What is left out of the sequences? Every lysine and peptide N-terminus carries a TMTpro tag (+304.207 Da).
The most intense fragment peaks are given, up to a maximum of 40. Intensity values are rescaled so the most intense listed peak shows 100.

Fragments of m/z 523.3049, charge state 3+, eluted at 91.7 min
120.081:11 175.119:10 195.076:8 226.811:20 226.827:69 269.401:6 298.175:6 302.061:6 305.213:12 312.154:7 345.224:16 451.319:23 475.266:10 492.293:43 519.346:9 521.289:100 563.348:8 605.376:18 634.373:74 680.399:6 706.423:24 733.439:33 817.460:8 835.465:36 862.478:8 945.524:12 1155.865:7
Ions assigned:
175.119 → y1
345.224 → y3
492.293 → y4
605.376 → y5
706.423 → y6
835.465 → y7
521.289 → b2
634.373 → b3
733.439 → b4
862.478 → b5
475.266 → y4-17
817.460 → y7-18
945.524 → b6-18
120.081 → imm. F
305.213 → cleaved tag
Suggested sequence: TDIVETLFGIR
Certainty: almost certain, 99%
Could also be: none
Modifications: only the fixed ones | Chemical formula: C65[13C]7H119N15[15N]2O21 | Monoisotopic mass: 1566.8942 Da | Explained intensity: 70% | Cleavages seen: 8 of 10 | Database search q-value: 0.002

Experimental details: Protein digestion was performed with trypsin. Data acquired on Orbitrap Fusion Lumos.